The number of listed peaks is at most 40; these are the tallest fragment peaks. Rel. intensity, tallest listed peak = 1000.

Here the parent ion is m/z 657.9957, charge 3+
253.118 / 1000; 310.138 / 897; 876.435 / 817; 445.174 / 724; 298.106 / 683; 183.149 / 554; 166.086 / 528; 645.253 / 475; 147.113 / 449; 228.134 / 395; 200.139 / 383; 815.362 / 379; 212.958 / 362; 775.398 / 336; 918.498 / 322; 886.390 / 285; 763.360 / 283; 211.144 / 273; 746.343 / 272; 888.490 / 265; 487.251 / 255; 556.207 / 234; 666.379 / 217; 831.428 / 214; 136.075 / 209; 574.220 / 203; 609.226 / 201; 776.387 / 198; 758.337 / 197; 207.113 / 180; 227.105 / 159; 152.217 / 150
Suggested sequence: NLDKEYLPIAGLAEFC(+47.98)K, probability 0.90
Mods: trioxidation on C16 | Mass error: -0.3 ppm | Explained intensity: 58% | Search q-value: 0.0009
Fragment matches:
  136.075 immonium Y
  147.113 y1
  183.149 int. LP-CO
  200.139 a2
  211.144 int. LP
  228.134 b2
  298.106 y2
  445.174 y3
  487.251 b8++
  556.207 y4-H2O
  574.220 y4
  645.253 y5
  746.343 b6-NH3
  758.337 y6
  763.360 b6
  815.362 y7
  876.435 b7
  886.390 y8

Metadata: Material from Bos taurus was analysed. Experimental condition: strain: German Holstein; material: kidney cortex and medulla; medium: total mixed ration, 15% crude protein. The digest was prepared with trypsin. Data were collected on Q Exactive HF.